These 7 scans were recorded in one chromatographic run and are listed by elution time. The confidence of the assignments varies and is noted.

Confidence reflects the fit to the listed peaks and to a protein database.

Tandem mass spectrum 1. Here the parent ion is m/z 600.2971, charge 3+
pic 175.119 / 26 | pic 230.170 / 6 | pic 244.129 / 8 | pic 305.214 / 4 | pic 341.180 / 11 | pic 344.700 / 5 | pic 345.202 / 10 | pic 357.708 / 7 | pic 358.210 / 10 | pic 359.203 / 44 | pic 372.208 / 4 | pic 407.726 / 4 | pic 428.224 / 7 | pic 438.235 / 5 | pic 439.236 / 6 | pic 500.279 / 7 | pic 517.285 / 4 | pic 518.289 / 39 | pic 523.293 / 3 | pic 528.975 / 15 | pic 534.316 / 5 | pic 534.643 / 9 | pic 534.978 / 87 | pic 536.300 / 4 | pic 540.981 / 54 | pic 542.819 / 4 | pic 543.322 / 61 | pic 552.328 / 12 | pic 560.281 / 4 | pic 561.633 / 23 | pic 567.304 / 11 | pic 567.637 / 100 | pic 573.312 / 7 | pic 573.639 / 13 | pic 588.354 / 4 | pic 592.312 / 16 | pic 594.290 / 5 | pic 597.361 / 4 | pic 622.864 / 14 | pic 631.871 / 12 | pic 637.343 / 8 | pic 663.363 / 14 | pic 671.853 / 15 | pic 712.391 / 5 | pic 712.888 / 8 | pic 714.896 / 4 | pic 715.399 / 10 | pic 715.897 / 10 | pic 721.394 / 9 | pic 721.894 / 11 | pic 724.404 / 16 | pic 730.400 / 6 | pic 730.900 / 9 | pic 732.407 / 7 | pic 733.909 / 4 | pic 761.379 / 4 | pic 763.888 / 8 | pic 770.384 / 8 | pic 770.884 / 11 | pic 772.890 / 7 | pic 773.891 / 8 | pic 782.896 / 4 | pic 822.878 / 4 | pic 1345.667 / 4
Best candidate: [+304.2071]-GSS[+79.9663]PK[+304.2071]QS[+79.9663]PSR
Confidence: 90%
Other candidates: [+304.2071]-GS[+79.9663]SPK[+304.2071]QS[+79.9663]PSR (prob. 5%)
Same sequence; the site is what is uncertain.
Elemental formula: C57[13C]14H123N17[15N]4O28P2; Precursor error: +1.2 ppm
Interpreted peaks for the first candidate: 175.119 -> y1+ | 305.214 -> whole tag | 359.203 -> y3+ | 428.224 -> y4-H3PO4+ | 518.289 -> b3-H3PO4+ | 543.322 -> y7-H3PO4++ | 567.637 -> prec-H3PO4+++ | 573.312 -> b5++ | 588.354 -> b6-H3PO4++ | 592.312 -> y7++ | 594.290 -> prec-H2O+++ | 637.343 -> b6++ | 671.853 -> b7-H3PO4++ | 763.888 -> b9-H3PO4++

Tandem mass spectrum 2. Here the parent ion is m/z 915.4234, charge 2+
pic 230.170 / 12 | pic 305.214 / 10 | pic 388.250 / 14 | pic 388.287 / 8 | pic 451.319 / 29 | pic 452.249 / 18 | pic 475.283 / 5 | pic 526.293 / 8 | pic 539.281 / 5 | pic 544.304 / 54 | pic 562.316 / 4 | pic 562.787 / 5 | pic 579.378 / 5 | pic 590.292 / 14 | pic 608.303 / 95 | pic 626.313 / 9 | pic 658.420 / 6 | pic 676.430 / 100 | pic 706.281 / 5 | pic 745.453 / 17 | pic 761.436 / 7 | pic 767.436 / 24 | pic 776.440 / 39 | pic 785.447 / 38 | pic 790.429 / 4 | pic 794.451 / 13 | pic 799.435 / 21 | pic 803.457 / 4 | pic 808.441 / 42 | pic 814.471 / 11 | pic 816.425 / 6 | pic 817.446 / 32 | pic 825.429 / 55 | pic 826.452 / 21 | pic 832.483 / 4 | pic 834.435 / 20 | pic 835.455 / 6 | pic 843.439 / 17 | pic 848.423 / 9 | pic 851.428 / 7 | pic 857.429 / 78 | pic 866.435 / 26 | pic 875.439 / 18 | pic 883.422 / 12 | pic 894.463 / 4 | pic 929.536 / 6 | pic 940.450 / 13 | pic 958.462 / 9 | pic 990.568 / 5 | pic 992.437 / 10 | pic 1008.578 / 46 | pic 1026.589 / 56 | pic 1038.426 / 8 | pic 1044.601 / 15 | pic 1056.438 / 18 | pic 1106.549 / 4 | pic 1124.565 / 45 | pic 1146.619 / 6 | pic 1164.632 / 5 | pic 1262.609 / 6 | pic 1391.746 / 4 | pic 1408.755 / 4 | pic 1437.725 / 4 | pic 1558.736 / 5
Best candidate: [+304.2071]-M[+15.9949]SS[+79.9663]PPSS[+79.9663]PQK[+304.2071]
Confidence: 98%
Other candidates: none
Elemental formula: C59[13C]14H124N14[15N]4O29P2S; Precursor error: -0.3 ppm
Interpreted peaks: 305.214 -> whole tag | 451.319 -> y1+ | 452.249 -> b1+ | 475.283 -> b2-CH4SO+ | 539.281 -> b2+ | 562.787 -> y7++ | 579.378 -> y2+ | 608.303 -> b3-H3PO4+ | 658.420 -> y3-H2O+ | 676.430 -> y3+ | 706.281 -> b3+ | 745.453 -> y4-H3PO4+ | 832.483 -> y5-H3PO4+ | 866.435 -> prec-H3PO4++ | 883.422 -> prec-CH4SO++ | 929.536 -> y6-H3PO4+ | 1026.589 -> y7-H3PO4+ | 1056.438 -> b7-H3PO4+ | 1106.549 -> y7-H2O+ | 1124.565 -> y7+

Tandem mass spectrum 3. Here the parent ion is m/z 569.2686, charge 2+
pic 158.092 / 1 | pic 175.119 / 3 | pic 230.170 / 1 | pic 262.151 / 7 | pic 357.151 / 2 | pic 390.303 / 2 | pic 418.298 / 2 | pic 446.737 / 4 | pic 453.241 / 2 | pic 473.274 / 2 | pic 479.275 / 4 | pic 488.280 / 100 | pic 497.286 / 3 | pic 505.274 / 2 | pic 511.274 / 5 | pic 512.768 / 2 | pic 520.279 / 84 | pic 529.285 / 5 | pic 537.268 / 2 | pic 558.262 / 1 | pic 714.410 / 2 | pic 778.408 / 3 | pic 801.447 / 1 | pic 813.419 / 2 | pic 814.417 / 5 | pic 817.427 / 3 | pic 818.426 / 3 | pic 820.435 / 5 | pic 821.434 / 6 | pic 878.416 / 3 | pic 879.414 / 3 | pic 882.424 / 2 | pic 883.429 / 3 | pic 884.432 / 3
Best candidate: [+304.2071]-LM[+15.9949]SGS[+79.9663]SR
Confidence: 50%
Other candidates: [+304.2071]-LM[+15.9949]S[+79.9663]GSSR (prob. 45%)
Same sequence; the site is what is uncertain.
Interpreted peaks for the first candidate: 158.092 -> y1-NH3+ | 175.119 -> y1+ | 262.151 -> y2+ | 390.303 -> a1+ | 418.298 -> b1+ | 520.279 -> prec-H3PO4++ | 537.268 -> prec-CH4SO++ | 778.408 -> b5-H3PO4+

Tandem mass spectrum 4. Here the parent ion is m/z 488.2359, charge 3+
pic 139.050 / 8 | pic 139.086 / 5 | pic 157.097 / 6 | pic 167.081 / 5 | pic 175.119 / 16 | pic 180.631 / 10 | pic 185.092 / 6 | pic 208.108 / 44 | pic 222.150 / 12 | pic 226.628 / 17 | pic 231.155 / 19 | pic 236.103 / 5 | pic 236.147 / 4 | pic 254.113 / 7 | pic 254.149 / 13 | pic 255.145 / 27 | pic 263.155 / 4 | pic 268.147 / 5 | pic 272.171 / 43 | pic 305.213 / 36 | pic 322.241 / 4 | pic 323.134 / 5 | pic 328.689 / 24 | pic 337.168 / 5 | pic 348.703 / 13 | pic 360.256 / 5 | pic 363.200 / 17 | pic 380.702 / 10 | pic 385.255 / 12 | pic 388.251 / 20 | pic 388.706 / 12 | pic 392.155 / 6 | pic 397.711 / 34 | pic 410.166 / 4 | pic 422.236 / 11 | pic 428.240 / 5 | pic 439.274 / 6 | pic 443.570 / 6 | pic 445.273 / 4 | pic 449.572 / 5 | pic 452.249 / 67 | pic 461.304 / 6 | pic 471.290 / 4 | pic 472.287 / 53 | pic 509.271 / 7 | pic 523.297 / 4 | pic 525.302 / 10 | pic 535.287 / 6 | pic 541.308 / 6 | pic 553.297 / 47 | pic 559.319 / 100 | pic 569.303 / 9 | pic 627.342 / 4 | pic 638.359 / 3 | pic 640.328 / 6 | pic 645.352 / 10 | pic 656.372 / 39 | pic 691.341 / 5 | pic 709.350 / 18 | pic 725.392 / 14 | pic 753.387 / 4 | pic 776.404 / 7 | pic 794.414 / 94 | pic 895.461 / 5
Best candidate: [+304.2071]-M[+15.9949]TSS[+79.9663]PSSIPR
Confidence: 99%
Other candidates: none
Elemental formula: C51[13C]7H101N14[15N]2O23PS; Precursor error: -0.0 ppm
Interpreted peaks: 157.097 -> PS-CO internal | 167.081 -> PS-H2O internal | 175.119 -> y1+ | 185.092 -> PS internal | 255.145 -> y2-NH3+ | 272.171 -> y2+ | 305.213 -> whole tag | 328.689 -> y6++ | 363.200 -> y7-H3PO4++ | 385.255 -> y3+ | 452.249 -> b1+ | 472.287 -> y4+ | 525.302 -> a2+ | 535.287 -> b2-H2O+ | 541.308 -> y5-H2O+ | 553.297 -> b2+ | 559.319 -> y5+ | 638.359 -> y6-H2O+ | 640.328 -> b3+ | 656.372 -> y6+ | 709.350 -> b4-H3PO4+ | 725.392 -> y7-H3PO4+

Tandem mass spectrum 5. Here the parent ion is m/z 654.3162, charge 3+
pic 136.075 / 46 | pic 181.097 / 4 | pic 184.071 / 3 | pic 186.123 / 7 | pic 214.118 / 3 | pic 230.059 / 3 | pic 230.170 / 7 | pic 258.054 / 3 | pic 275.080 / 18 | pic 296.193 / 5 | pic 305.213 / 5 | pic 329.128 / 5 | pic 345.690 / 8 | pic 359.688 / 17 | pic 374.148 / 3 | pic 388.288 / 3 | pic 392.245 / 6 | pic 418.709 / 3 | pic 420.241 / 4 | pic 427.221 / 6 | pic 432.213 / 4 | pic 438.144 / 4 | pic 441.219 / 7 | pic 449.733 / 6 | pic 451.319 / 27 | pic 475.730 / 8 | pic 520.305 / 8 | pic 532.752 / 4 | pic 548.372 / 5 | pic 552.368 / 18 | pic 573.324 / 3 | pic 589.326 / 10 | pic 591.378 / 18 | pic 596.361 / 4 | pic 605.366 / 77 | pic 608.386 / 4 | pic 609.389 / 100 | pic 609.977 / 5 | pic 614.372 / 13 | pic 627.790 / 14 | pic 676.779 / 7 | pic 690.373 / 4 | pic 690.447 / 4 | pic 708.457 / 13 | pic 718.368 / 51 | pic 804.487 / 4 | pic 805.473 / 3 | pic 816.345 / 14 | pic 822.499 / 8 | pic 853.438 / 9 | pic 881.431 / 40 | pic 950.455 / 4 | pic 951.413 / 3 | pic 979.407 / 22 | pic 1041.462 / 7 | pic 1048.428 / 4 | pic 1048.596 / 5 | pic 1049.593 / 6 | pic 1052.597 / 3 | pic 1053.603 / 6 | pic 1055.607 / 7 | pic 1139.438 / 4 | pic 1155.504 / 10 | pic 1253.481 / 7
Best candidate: [+304.2071]-SQS[+79.9663]EYC[+57.0215]NVGTK[+304.2071]
Confidence: 99%
Other candidates: none
Elemental formula: C67[13C]14H132N17[15N]4O30PS; Precursor error: +0.5 ppm
Interpreted peaks: 136.075 -> imm. Y | 186.123 -> NV-CO internal | 214.118 -> NV internal | 275.080 -> C[+57.0215]N internal | 296.193 -> y3-H2O++ | 305.213 -> whole tag | 374.148 -> C[+57.0215]NV internal | 392.245 -> b1+ | 438.144 -> YC[+57.0215]N internal | 451.319 -> y1+ | 520.305 -> b2+ | 552.368 -> y2+ | 589.326 -> b3-H3PO4+ | 591.378 -> y3-H2O+ | 609.389 -> y3+ | 690.447 -> y4-H2O+ | 708.457 -> y4+ | 718.368 -> b4-H3PO4+ | 804.487 -> y5-H2O+ | 805.473 -> y5-NH3+ | 816.345 -> b4+ | 822.499 -> y5+ | 881.431 -> b5-H3PO4+ | 951.413 -> a5+ | 979.407 -> b5+ | 1041.462 -> b6-H3PO4+ | 1139.438 -> b6+ | 1155.504 -> b7-H3PO4+ | 1253.481 -> b7+

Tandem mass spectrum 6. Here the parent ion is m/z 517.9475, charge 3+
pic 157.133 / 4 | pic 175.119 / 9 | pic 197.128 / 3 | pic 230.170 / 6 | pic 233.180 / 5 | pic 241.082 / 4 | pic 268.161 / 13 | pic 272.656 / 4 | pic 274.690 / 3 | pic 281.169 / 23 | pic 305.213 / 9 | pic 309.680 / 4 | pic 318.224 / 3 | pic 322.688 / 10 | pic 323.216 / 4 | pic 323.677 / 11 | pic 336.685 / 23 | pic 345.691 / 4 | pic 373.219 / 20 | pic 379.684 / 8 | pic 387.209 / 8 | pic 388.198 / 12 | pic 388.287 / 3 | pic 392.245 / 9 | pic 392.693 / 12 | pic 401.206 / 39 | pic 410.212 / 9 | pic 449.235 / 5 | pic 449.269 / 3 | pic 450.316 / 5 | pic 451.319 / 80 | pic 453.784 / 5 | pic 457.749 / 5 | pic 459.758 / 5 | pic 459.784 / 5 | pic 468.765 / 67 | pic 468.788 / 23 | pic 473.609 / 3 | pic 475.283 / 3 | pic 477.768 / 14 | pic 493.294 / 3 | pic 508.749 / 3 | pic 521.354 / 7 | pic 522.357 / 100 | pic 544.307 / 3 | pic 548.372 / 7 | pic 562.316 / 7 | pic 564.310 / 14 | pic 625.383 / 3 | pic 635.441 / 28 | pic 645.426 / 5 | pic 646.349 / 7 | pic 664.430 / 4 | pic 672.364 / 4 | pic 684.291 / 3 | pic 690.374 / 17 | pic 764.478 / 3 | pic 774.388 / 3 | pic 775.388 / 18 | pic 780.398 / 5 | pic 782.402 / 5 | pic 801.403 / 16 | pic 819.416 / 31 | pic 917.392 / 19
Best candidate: [+304.2071]-STS[+79.9663]QELAK[+304.2071]
Confidence: 95%
Other candidates: none
Elemental formula: C51[13C]14H113N12[15N]4O24P; Precursor error: +0.3 ppm
Interpreted peaks: 305.213 -> whole tag | 318.224 -> y3++ | 392.245 -> b1+ | 451.319 -> y1+ | 475.283 -> b2-H2O+ | 493.294 -> b2+ | 522.357 -> y2+ | 562.316 -> b3-H3PO4+ | 635.441 -> y3+ | 690.374 -> b4-H3PO4+ | 764.478 -> y4+ | 819.416 -> b5-H3PO4+ | 917.392 -> b5+

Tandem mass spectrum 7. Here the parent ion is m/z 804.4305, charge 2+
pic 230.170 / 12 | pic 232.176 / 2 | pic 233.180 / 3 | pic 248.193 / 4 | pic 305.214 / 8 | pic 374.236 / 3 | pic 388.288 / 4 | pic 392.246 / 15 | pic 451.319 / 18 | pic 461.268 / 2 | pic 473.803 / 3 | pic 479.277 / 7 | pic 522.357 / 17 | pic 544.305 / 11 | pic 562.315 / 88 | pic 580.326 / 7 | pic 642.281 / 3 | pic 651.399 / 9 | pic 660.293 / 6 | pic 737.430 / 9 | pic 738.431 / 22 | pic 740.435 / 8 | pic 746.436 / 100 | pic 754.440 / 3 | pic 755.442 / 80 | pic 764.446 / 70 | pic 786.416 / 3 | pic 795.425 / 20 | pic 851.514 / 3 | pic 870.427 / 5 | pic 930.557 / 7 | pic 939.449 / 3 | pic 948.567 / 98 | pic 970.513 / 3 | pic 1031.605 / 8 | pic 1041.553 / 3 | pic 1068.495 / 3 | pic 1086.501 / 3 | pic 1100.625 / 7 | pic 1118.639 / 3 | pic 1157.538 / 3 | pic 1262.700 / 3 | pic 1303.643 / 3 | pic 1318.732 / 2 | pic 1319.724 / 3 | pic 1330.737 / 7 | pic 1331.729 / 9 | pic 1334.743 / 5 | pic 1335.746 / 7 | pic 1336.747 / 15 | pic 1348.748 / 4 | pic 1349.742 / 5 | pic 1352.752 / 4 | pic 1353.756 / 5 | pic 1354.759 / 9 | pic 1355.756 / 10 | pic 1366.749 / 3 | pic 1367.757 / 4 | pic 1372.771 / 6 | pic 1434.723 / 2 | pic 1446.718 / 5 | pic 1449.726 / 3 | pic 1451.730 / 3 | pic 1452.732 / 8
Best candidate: [+304.2071]-SST[+79.9663]PLSEAK[+304.2071]
Confidence: 99%
Other candidates: none
Elemental formula: C54[13C]14H117N12[15N]4O25P; Precursor error: -0.0 ppm
Interpreted peaks: 305.214 -> whole tag | 392.246 -> b1+ | 451.319 -> y1+ | 461.268 -> b2-H2O+ | 479.277 -> b2+ | 522.357 -> y2+ | 562.315 -> b3-H3PO4+ | 642.281 -> b3-H2O+ | 651.399 -> y3+ | 660.293 -> b3+ | 738.431 -> y4+ | 755.442 -> prec-H3PO4++ | 795.425 -> prec-H2O++ | 851.514 -> y5+ | 870.427 -> b5+ | 930.557 -> y6-H2O+ | 939.449 -> b6-H2O+ | 948.567 -> y6+ | 1031.605 -> y7-H3PO4+ | 1068.495 -> b7-H2O+ | 1086.501 -> b7+ | 1118.639 -> y8-H3PO4+ | 1157.538 -> b8+

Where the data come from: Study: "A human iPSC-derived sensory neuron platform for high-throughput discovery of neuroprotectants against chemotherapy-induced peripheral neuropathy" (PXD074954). Species sampled: Homo sapiens. Sample details: run type: fraction series; extract: Fe-NTA phosphopeptide enrichment; fraction: 16. Digestion was done with trypsin. Fragment spectra were generated by HCD and measured on Orbitrap Ascend.